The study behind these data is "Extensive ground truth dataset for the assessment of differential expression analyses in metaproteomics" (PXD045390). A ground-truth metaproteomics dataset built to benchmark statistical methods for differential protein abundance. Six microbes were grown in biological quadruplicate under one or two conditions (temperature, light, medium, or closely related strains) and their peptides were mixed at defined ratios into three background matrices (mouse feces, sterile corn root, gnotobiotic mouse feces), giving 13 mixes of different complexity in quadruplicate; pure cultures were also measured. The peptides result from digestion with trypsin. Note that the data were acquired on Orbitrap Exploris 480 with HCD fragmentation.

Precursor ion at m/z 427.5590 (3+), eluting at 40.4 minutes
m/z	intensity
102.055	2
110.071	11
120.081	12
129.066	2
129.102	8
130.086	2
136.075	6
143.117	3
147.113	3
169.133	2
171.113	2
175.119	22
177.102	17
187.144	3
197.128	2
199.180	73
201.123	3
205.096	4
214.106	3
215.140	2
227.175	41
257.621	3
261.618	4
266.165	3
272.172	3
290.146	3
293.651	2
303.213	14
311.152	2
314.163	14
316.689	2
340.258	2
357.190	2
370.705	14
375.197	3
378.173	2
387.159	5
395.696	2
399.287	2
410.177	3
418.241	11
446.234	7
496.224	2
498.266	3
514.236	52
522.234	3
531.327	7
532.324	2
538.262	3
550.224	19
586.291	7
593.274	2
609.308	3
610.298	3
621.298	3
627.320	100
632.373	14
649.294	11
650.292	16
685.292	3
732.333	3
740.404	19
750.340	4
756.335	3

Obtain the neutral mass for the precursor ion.
The value is 1279.655 Da, the product of (m/z − 1.00728) and 3.

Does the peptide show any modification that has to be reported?
Negative.

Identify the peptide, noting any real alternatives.
DRDYVTIDKR (0.99)

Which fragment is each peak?
175.119 → y1
550.224 → b4
303.213 → y2
632.373 → y5
418.241 → y3
649.294 → b5
531.327 → y4
136.075 → Y immonium
387.159 → b3
750.340 → b6
621.298 → a5
522.234 → a4
732.333 → b6-18
266.165 → y4^2
316.689 → y5^2